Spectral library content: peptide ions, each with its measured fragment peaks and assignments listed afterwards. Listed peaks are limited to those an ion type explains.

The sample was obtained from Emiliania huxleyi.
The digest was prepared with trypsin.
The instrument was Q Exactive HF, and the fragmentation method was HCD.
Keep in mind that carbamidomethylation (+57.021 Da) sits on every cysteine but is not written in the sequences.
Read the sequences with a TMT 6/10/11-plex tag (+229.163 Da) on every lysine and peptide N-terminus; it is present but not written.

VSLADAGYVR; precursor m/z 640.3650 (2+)
[136.076:66] (imm Y)
[158.093:10] (y1-17)
[175.119:32] (y1)
[230.170:100] (whole tag)
[257.161:4] (y2-17)
[292.129:7] (int(AGY))
[301.244:12] (a1)
[329.239:13] (b1)
[416.271:9] (b2)
[529.355:7] (b3)
[565.310:31] (y5)
[715.417:11] (b5)
[843.478:7] (b7)
[951.490:4] (y9)
Assignment confidence: 0.99

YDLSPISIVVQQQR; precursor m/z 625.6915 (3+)
[136.076:24] (imm Y)
[158.093:11] (y1-17)
[175.119:42] (y1)
[230.171:100] (whole tag)
[280.166:59] (int(LSP-18))
[286.151:9] (y2-17)
[298.176:9] (int(LSP))
[303.178:10] (y2)
[393.234:8] (b1)
[431.237:15] (y3)
[508.261:39] (b2)
[559.295:23] (y4)
[621.345:19] (b3)
[658.363:33] (y5)
[690.366:46] (b4-18)
[708.377:56] (b4)
[757.432:17] (y6)
[957.549:9] (y8)
[987.536:18] (b7-18)
Assignment confidence: 0.99

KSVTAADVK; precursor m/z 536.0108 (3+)
[230.170:100] (whole tag)
[294.218:6] (b1(2+))
[337.734:18] (b2(2+))
[376.276:36] (y1)
[387.268:13] (b3(2+))
[437.792:15] (b4(2+))
[473.310:8] (b5(2+))
[475.345:33] (y2)
[566.343:23] (b7(2+))
[590.372:6] (y3)
[661.409:6] (y4)
Assignment confidence: 0.99